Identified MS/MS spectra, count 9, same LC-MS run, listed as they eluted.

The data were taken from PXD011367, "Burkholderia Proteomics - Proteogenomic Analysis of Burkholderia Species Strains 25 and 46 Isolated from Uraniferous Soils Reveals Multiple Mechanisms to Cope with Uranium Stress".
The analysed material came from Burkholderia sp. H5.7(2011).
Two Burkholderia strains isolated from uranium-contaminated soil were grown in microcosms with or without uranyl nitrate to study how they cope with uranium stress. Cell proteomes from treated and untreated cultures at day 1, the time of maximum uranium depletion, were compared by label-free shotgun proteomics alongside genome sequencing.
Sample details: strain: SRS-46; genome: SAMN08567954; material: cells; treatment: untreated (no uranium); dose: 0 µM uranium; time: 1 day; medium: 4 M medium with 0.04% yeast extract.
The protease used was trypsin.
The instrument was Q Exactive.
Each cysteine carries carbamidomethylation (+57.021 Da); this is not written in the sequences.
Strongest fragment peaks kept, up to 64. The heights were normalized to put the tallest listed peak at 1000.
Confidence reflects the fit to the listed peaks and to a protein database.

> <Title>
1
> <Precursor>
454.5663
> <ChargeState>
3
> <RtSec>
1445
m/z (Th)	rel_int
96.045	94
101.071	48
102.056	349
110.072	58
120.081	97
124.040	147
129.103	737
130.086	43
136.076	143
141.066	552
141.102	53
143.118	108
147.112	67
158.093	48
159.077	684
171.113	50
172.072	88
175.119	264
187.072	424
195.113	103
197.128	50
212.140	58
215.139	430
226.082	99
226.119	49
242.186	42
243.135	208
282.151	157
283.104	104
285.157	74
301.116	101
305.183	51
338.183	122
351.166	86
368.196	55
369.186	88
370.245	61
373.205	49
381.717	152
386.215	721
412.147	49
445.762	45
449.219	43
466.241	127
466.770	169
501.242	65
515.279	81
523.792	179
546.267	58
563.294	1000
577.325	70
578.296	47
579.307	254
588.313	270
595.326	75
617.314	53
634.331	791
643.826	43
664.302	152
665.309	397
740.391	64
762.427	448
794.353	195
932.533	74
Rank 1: GEENGLKAPQYR
Conf.: 99%
Fragment matches: 101.07 imm(Q), 102.06 imm(E), 136.08 imm(Y), 143.12 GL-CO internal, 158.09 y(1)-NH3, 159.08 a(2), 171.11 GL internal, 172.07 NG internal, 175.12 y(1), 187.07 b(2), 226.12 PQ internal, 242.19 LK internal, 282.15 y(4)^2+, 283.10 ENG-H2O internal, 285.16 NGL internal, 301.12 ENG internal, 338.18 y(2), 370.25 GLKA internal, 373.21 y(6)-NH3^2+, 381.72 y(6)^2+, 412.15 b(4)-H2O, 449.22 y(3)-NH3, 466.24 y(3), 466.77 y(8)^2+, 515.28 y(9)-NH3^2+, 523.79 y(9)^2+, 546.27 y(4)-NH3, 563.29 y(4), 579.31 y(10)-H2O^2+, 588.31 y(10)^2+, 634.33 y(5), 643.83 y(11)-H2O^2+, 762.43 y(6), 932.53 y(8)

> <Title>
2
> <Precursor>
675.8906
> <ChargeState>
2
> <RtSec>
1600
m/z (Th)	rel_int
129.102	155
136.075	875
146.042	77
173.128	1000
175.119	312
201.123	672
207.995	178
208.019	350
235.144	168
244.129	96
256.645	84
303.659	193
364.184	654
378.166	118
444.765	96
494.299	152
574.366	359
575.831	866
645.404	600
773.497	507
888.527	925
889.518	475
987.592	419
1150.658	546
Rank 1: SIYVDKAASLKR
Conf.: 99%
Fragment matches: 136.08 imm(Y), 173.13 a(2), 175.12 y(1), 201.12 b(2), 244.13 DK internal, 364.18 b(3), 378.17 YVD internal, 444.77 y(8)^2+, 494.30 y(9)^2+, 574.37 y(5), 575.83 y(10)^2+, 645.40 y(6), 773.50 y(7), 888.53 y(8), 987.59 y(9), 1150.66 y(10)

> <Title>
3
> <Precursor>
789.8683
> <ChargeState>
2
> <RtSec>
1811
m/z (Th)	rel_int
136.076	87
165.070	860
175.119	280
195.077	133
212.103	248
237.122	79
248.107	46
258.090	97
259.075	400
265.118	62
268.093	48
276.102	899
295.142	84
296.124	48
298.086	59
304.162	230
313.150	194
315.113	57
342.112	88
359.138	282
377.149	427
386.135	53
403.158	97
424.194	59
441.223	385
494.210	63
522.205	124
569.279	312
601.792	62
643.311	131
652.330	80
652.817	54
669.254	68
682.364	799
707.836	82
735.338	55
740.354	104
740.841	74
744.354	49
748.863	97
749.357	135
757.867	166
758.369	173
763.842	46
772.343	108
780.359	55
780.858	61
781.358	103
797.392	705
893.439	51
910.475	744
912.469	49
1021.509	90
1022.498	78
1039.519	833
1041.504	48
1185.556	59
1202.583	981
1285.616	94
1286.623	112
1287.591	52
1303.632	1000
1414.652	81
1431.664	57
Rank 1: M(ox)QTYELDLQHER
Conf.: 99%
Fragment matches: 136.08 imm(Y), 175.12 y(1), 212.10 b(2)-CH4SO, 237.12 TY-CO internal, 248.11 a(2), 258.09 b(2)-H2O, 259.08 b(2)-NH3, 265.12 TY internal, 276.10 b(2), 304.16 y(2), 313.15 b(3)-CH4SO, 359.14 b(3)-H2O, 377.15 b(3), 424.19 y(3)-NH3, 441.22 y(3), 522.21 b(4)-H2O, 569.28 y(4), 601.79 y(9)^2+, 643.31 y(10)-H2O^2+, 669.25 b(5), 682.36 y(5), 707.84 y(11)-NH3^2+, 757.87 precursor-CH4SO^2+, 758.37 precursor-CH4SO^2+ isotope, 780.36 y(6)-NH3, 780.86 precursor-H2O^2+, 781.36 precursor-NH3^2+, 797.39 y(6), 910.48 y(7), 1021.51 y(8)-H2O, 1022.50 y(8)-NH3, 1039.52 y(8), 1185.56 y(9)-NH3, 1202.58 y(9), 1285.62 y(10)-H2O, 1286.62 y(10)-H2O isotope, 1303.63 y(10), 1414.65 y(11)-NH3

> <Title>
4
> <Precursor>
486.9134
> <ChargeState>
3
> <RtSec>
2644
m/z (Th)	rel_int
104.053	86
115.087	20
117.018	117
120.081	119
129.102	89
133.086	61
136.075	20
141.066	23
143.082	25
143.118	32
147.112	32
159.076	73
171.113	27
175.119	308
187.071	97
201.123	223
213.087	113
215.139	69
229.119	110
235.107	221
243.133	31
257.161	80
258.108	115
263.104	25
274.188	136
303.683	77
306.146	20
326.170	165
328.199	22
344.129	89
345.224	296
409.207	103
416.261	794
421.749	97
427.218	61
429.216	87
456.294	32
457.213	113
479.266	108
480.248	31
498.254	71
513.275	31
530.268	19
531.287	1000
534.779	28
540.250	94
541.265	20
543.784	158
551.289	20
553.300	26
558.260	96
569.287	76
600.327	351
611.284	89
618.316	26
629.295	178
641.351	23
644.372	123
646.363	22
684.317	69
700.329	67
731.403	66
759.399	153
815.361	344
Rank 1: MPDLTAADLDAAVR
Conf.: 99%
Fragment matches: 104.05 imm(M), 115.09 AA-CO internal, 143.08 AA internal, 143.12 AV-CO internal, 159.08 AD-CO internal, 171.11 AV internal, 175.12 y(1), 187.07 AD internal, 201.12 DL-CO internal, 213.09 PD internal, 215.14 LT internal, 229.12 DL internal, 257.16 y(2)-NH3, 258.11 AAD internal, 274.19 y(2), 326.17 PDL internal, 328.20 y(3)-NH3, 344.13 b(3), 345.22 y(3), 416.26 y(4), 427.22 PDLT internal, 429.22 a(4), 457.21 b(4), 498.25 PDLTA internal, 513.28 y(5)-H2O, 530.27 a(5), 531.29 y(5), 540.25 b(5)-H2O, 558.26 b(5), 611.28 b(6)-H2O, 629.30 b(6), 644.37 y(6), 700.33 b(7), 759.40 y(7), 815.36 b(8)

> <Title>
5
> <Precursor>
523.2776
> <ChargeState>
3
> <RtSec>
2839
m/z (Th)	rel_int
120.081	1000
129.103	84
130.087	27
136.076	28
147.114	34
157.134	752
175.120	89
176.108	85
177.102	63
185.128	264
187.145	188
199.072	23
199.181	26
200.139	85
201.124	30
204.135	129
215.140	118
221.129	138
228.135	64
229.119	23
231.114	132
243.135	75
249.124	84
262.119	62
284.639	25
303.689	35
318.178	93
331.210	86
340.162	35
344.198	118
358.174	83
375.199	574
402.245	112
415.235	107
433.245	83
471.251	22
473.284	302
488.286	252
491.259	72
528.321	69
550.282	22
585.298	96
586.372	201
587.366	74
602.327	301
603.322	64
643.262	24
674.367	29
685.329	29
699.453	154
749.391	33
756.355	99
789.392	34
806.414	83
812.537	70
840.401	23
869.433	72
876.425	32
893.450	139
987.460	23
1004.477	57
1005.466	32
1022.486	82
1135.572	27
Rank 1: AIFTLESGFNIGNGK
Conf.: 99%
Fragment matches: 120.08 imm(F), 129.10 y(1)-H2O, 130.09 y(1)-NH3, 147.11 y(1), 157.13 a(2), 185.13 b(2), 187.15 TL-CO internal, 200.14 NI-CO internal, 204.14 y(2), 215.14 TL internal, 221.13 FT-CO internal, 228.14 NI internal, 231.11 FT-H2O internal, 243.14 LE internal, 249.12 FT internal, 262.12 FN internal, 318.18 y(3), 358.17 y(4)-NH3, 375.20 y(4), 415.24 b(4)-H2O, 433.25 b(4), 471.25 y(5)-NH3, 488.29 y(5), 528.32 b(5)-H2O, 585.30 y(6)-NH3, 602.33 y(6), 749.39 y(7), 789.39 y(8)-NH3, 806.41 y(8), 876.43 y(9)-NH3, 893.45 y(9), 1004.48 y(10)-H2O, 1005.47 y(10)-NH3, 1022.49 y(10), 1135.57 y(11)

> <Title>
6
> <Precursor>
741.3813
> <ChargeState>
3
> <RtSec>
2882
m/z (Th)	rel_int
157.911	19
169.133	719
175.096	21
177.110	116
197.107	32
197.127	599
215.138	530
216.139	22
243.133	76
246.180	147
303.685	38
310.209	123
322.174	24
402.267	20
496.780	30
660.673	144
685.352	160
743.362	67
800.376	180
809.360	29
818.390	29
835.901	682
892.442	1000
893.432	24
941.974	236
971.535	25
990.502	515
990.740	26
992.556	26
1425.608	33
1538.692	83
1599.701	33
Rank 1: EIPVIADDYVDREFGTGVVK
Conf.: 90%
Fragment matches: 169.13 PV-CO internal, 197.13 PV internal, 215.14 a(2), 216.14 a(2) isotope, 243.13 b(2), 246.18 y(2), 310.21 IPV internal, 322.17 b(3)-H2O, 402.27 y(4), 496.78 y(9)^2+, 660.67 y(18)^3+, 685.35 y(12)^2+, 800.38 y(14)^2+, 835.90 y(15)^2+, 892.44 y(16)^2+, 941.97 y(17)^2+, 990.50 y(18)^2+, 992.56 y(9)

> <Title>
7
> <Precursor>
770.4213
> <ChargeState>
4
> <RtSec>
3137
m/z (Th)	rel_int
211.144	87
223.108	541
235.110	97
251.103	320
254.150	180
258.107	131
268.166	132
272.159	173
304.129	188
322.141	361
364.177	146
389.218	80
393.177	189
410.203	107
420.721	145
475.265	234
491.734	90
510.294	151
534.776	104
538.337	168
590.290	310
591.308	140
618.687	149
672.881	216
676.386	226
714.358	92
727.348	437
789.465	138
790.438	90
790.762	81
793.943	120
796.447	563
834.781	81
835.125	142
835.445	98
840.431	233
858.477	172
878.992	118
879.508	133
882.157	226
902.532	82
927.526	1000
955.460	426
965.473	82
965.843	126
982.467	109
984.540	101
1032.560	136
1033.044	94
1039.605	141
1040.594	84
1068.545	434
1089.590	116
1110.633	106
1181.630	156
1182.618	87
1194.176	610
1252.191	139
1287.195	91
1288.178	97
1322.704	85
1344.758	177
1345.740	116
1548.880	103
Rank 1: IASYAADPLITRPIAVNMLLDLHDTAQR
Conf.: 90%
Fragment matches: 211.14 PL internal, 223.11 SY-CO internal, 235.11 YA internal, 251.10 SY internal, 254.15 b(3)-H2O, 258.11 AAD internal, 272.16 b(3), 304.13 ASY-H2O internal, 322.14 ASY internal, 364.18 y(6)^2+, 393.18 ASYA internal, 420.72 y(7)^2+, 475.27 y(4), 534.78 y(9)^2+, 590.29 y(5), 591.31 y(10)^2+, 727.35 y(6), 796.45 y(21)^3+, 834.78 y(22)^3+, 840.43 y(7), 858.48 y(23)^3+, 882.16 y(24)^3+, 955.46 y(8), 1032.56 y(18)^2+, 1068.55 y(9), 1181.63 y(10), 1194.18 y(21)^2+, 1287.20 y(23)^2+, 1322.70 y(24)^2+

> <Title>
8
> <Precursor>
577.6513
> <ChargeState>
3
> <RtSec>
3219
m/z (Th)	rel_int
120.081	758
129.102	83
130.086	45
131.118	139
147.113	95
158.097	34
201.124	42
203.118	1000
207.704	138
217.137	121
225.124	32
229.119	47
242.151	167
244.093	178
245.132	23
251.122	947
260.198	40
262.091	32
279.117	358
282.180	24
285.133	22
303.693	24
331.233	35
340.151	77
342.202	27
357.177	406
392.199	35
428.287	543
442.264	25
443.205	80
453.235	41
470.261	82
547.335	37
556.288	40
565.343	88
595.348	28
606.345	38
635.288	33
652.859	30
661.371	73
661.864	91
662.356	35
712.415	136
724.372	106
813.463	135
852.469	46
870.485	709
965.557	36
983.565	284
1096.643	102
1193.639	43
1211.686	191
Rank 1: FMLQDLLGTFHPALK
Conf.: 99%
Fragment matches: 120.08 imm(F), 129.10 y(1)-H2O, 130.09 y(1)-NH3, 147.11 y(1), 201.12 DL-CO internal, 217.14 ML-CO internal, 229.12 DL internal, 242.15 LQ internal, 244.09 QD internal, 245.13 ML internal, 251.12 a(2), 260.20 y(2), 279.12 b(2), 282.18 PAL internal, 285.13 FH internal, 331.23 y(3), 342.20 DLL internal, 357.18 LQD internal, 392.20 b(3), 428.29 y(4), 443.21 GTFH internal, 470.26 LQDL internal, 565.34 y(5), 606.35 y(11)^2+, 635.29 b(5), 661.37 y(12)-H2O^2+, 661.86 y(12)-NH3^2+, 712.42 y(6), 813.46 y(7), 852.47 y(8)-H2O, 870.49 y(8), 965.56 y(9)-H2O, 983.57 y(9), 1096.64 y(10), 1211.69 y(11)

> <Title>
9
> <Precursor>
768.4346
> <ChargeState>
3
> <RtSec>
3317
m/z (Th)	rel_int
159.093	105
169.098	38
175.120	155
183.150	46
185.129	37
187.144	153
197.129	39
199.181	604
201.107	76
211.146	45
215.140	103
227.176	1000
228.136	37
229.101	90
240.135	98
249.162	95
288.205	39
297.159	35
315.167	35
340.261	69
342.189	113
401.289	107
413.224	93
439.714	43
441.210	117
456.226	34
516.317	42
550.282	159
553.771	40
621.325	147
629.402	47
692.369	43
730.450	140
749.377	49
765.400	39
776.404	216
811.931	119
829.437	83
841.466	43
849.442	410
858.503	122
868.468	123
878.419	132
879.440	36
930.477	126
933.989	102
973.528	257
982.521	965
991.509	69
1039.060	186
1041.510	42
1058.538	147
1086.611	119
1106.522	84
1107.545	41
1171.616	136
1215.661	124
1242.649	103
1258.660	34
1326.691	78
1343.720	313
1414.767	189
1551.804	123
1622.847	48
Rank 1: ILIPMLAHAQEIDQTLDLIR
Conf.: 99%
Fragment matches: 175.12 y(1), 183.15 IP-CO internal, 185.13 LA internal, 187.14 TL-CO internal, 197.13 TL-H2O internal, 199.18 a(2), 201.11 PM-CO internal, 211.15 IP internal, 215.14 TL internal, 227.18 b(2), 229.10 PM internal, 288.21 y(2), 340.26 b(3), 401.29 y(3), 413.22 PMLA internal, 516.32 y(4), 550.28 PMLAH internal, 629.40 y(5), 730.45 y(6), 776.40 y(13)^2+, 811.93 y(14)^2+, 829.44 b(15)-NH3^2+, 841.47 y(7)-NH3, 858.50 y(7), 868.47 y(15)^2+, 933.99 y(16)^2+, 973.53 y(8), 982.52 y(17)^2+, 1039.06 y(18)^2+, 1086.61 y(9), 1215.66 y(10), 1326.69 y(11)-NH3, 1343.72 y(11), 1414.77 y(12), 1551.80 y(13), 1622.85 y(14)